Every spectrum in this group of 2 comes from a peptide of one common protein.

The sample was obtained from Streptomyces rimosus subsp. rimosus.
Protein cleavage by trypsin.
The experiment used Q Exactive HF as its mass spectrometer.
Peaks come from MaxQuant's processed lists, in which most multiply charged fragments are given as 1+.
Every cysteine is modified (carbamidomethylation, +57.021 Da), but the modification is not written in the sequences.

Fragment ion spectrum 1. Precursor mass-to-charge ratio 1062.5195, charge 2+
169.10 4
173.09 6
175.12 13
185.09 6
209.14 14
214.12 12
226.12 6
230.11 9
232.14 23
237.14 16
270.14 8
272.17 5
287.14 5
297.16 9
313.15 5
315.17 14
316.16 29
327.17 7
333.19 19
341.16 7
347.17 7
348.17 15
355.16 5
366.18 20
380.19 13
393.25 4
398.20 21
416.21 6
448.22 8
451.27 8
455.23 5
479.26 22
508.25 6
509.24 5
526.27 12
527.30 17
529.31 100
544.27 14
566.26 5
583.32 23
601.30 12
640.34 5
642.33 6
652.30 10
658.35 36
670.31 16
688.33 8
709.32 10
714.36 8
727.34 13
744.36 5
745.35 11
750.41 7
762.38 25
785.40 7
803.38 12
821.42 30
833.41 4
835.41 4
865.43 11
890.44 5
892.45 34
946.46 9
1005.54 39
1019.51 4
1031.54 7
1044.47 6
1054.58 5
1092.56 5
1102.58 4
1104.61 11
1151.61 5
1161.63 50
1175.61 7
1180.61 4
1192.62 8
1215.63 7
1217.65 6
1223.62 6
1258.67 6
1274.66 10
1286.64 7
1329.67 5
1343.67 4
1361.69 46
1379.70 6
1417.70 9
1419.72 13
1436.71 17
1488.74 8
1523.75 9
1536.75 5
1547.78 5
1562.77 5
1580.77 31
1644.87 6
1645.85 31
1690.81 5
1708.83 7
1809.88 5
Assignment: AAATTQGSGW[Dioxidation]GVLAYEPVTGR
How sure: 90%
Annotated peaks:
| m/z | ion |
|---|---|
| 173.09 | internal AT |
| 175.12 | y1 |
| 214.12 | b3 |
| 230.11 | internal TQ |
| 232.14 | y2 |
| 287.14 | internal TQG |
| 297.16 | b4-H2O |
| 315.17 | b4 |
| 316.16 | y3-NH3 |
| 333.19 | y3 |
| 398.20 | b5-H2O |
| 416.21 | b5 |
| 526.27 | b6-H2O |
| 529.31 | y5 |
| 544.27 | b6 |
| 601.30 | b7 |
| 640.34 | y6-H2O |
| 658.35 | y6 |
| 670.31 | b8-H2O |
| 688.33 | b8 |
| 727.34 | b9-H2O |
| 745.35 | b9 |
| 762.38 | y14 2+ |
| 821.42 | y7 |
| 892.45 | y8 |
| 1005.54 | y9 |
| 1104.61 | y10 |
| 1161.63 | y11 |
| 1361.69 | y12-H2O |
| 1379.70 | y12 |
| 1436.71 | y13 |
| 1523.75 | y14 |
| 1562.77 | y15-H2O |
| 1580.77 | y15 |
| 1690.81 | y16-H2O |
| 1708.83 | y16 |
| 1809.88 | y17 |

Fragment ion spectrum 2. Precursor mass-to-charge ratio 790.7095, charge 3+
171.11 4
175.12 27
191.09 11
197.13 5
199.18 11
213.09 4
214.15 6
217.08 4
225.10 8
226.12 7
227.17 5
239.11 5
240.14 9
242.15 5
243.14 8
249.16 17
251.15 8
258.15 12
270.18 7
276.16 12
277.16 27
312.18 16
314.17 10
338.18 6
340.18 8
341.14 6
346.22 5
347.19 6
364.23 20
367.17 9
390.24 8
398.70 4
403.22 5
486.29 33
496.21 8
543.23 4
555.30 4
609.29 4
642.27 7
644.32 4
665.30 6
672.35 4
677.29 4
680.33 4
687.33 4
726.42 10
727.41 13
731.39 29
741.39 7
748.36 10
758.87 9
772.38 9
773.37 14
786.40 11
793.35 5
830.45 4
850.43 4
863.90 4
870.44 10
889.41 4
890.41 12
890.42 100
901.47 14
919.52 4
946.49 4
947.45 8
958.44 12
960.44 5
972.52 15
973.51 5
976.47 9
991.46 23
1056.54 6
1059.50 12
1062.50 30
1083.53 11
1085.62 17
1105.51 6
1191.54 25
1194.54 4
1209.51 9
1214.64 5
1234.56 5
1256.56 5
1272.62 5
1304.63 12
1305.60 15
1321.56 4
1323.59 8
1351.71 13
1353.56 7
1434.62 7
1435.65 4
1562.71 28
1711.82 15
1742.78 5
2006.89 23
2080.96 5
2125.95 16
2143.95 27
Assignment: ILHSIYWHNM[Oxidation]TGDGGGEPLEK
How sure: 95%
Annotated peaks:
| m/z | ion |
|---|---|
| 199.18 | a2 |
| 227.17 | b2 |
| 258.15 | y2-H2O |
| 276.16 | y2 |
| 338.18 | internal LHS |
| 341.14 | internal GGEP |
| 346.22 | b3-H2O |
| 364.23 | b3 |
| 486.29 | y4 |
| 672.35 | y6 |
| 727.41 | b6 |
| 786.40 | y8 |
| 958.44 | y10 |
| 960.44 | y17 2+ |
| 991.46 | b18 2+ |
| 1059.50 | y11 |
| 1742.78 | y16-CH4SO |
| 2006.89 | y18 |
| 2125.95 | y19-H2O |
| 2143.95 | y19 |

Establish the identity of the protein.
Superoxide dismutase (sodF1, A0ABY3Z643).

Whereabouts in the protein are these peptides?
ILHSIYWHNMTGDGGGEPLEK (74-94), AAATTQGSGWGVLAYEPVTGR (121-141).

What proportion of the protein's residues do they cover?
The protein has 213 residues and they cover 42 of them (20%).